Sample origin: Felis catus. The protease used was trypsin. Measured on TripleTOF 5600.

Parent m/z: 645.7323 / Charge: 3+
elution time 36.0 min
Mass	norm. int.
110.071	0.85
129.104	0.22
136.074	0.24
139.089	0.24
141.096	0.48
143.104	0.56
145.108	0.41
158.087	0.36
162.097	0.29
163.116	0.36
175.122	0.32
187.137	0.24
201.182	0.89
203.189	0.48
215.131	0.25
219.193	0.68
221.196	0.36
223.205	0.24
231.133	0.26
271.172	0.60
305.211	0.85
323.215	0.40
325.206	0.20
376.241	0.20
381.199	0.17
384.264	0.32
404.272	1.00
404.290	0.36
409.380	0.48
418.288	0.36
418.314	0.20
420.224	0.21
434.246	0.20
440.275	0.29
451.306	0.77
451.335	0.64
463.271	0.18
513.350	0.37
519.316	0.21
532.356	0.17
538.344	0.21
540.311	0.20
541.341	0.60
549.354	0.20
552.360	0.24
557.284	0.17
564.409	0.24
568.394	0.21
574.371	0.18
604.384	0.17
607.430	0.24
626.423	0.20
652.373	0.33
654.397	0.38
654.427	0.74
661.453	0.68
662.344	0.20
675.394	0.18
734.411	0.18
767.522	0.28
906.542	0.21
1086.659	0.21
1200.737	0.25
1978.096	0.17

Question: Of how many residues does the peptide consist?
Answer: It has 12 residues.

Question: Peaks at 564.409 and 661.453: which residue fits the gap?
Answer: The observed gap, 97.044, agrees with the residue mass of proline (P), 97.053.

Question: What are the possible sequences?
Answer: [iTRAQ8plex]-VHILYVGSTPLK[iTRAQ8plex]
Estimated confidence: firm, 99%
Alternatives: none

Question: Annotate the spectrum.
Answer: 110.071: imm. H, 136.074: imm. Y, 271.172: b(2)²⁺, 305.211: cleaved tag, 384.264: b(4)²⁺, 513.350: a(2), 541.341: b(2), 564.409: y(2), 626.423: a(3), 654.427: b(3), 661.453: y(3), 767.522: b(4), 906.542: y(6), 1086.659: b(7)

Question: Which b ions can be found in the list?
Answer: b2, b3, b4 and b7.

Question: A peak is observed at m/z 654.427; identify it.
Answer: Identity of m/z 654.427: b(3) - the first 3 residues (VHI), charge 1+.

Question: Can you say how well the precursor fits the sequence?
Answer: The theoretical m/z is 645.7344, which gives an error of -3.3 ppm.